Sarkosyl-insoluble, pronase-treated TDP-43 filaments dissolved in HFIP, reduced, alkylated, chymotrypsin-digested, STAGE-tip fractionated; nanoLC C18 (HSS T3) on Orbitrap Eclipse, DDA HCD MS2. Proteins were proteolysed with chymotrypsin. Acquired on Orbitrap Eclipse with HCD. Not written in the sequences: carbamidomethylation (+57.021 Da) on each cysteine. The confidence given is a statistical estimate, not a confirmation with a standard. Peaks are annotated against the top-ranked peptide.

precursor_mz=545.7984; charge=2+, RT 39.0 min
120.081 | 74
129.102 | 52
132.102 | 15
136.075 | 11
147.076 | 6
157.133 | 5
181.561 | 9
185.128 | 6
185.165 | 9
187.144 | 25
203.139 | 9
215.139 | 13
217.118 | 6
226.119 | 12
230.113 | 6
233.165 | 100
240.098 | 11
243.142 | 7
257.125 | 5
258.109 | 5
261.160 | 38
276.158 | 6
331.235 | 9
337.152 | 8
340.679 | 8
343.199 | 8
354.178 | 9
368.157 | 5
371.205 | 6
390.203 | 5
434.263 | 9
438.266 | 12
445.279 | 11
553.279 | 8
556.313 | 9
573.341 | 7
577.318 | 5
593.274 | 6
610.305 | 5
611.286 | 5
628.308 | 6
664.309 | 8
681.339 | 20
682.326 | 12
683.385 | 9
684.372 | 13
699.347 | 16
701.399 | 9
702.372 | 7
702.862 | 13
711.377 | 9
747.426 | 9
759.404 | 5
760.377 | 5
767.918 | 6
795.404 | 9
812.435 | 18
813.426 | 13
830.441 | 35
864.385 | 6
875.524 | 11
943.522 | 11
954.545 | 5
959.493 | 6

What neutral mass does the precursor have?
1089.582 Da. Working: subtract the proton mass 1.00728 from the m/z, then multiply by 2.

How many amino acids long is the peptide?
It contains 9 residues.

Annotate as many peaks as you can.
y1 +L 132.10 | y2 +A 203.14 | y3 +K 331.24 | y4 +N 445.28 | y5 +Q 573.34 | y6 +Q 701.40 | y7 +E 830.44 | y8 +L 943.52 | b2 +FL 261.16 | b3 +E 390.20 | b8 959.49 | y2-H2O 185.13 | y5-NH3 556.31 | y6-NH3 684.37 | y7-H2O 812.44 | b5-H2O 628.31 | a2 233.17 | int. EQ-CO 230.11 | int. EQ-H2O 240.10 | int. QQ 257.13 | int. EQ 258.11 | int. QNK 371.21 | imm F 120.08

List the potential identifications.
FLEQQNKAL
Conf.: 99%

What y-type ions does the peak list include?
y1, y2, y3, y4, y5, y6, y7 and y8.

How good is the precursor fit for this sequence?
We calculate m/z 545.7982, so the error is +0.4 ppm.

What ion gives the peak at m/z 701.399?
You are looking at y6 at m/z 701.399, which corresponds to the last 6 residues (QQNKAL), charge 1+.